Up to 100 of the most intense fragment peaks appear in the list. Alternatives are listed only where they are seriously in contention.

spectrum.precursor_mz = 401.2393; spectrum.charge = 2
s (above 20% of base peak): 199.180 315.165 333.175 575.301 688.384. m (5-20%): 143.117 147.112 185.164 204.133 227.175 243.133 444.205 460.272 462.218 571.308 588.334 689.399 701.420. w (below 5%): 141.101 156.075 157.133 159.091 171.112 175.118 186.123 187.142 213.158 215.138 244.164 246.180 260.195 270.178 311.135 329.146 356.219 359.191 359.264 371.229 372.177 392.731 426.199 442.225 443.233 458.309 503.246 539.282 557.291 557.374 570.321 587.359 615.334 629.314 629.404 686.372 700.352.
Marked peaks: y1+ at 147.112, y2-H2O+ at 186.123, a2+ at 199.180, y2+ at 204.133, internal LE-CO at 215.138, b2+ at 227.175, internal LE at 243.133, y3-H2O+ at 315.165, y3+ at 333.175, internal ILE at 356.219, internal LEE at 372.177, y4-H2O+ at 444.205, y4+ at 462.218, y5-H2O+ at 557.291, y5+ at 575.301, y6+ at 688.384
Matches:
* IILEEGK	0.99
Mods: none | Monoisotopic mass: 800.4644 Da | Mass error: -0.4 ppm | Protein match: Cofilin-1 (CFL1, P23528) | Location: 47-53 | Organism: Homo sapiens | Peptide ends: one end was not made by the enzyme | Residues whose order the peaks leave open: none

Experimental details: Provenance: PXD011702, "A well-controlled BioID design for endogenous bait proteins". Sample from Homo sapiens. Sample conditions: strain: HCT116; material: cells; treatment: doxorubicin and biotin; dose: doxorubicin 1 µM; biotin 50 µM; time: 24 h; medium: McCoy's 5A with dialyzed FBS; extract: streptavidin enrichment of biotinylated proteins. Digestion was done with trypsin. The instrument in this experiment was Q Exactive. Fragment m/z values are singly charged equivalents where a charge could be assigned, and as recorded otherwise.